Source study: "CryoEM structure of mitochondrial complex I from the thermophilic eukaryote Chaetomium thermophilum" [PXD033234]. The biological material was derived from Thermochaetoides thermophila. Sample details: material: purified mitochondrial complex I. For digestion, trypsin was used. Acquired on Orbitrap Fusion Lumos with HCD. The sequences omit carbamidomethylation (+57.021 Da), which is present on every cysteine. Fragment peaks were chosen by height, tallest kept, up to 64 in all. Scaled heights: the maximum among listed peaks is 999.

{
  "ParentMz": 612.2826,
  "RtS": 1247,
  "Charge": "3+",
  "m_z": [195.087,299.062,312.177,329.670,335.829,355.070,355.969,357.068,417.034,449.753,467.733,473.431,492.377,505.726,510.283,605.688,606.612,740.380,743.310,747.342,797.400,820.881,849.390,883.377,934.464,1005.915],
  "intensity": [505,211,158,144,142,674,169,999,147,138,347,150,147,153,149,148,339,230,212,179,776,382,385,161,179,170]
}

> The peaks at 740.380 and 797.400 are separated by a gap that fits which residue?
The gap comes to 57.020. The residue that fits is glycine (G), residue mass 57.021.

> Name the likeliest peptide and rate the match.
HGFSGQEASHGNSLNHR
Assignment confidence: confident, 99%

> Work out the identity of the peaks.
797.40 (y(7)), 195.09 (b(2)), 849.39 (y(16)^2), 820.88 (y(15)^2), 467.73 (y(8)^2), 606.61 (precursor-17^3), 740.38 (y(6)), 743.31 (b(7)), 747.34 (y(14)^2), 934.46 (y(8)), 312.18 (y(2))

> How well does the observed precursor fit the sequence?
The expected m/z is 612.2824, making the error +0.3 ppm.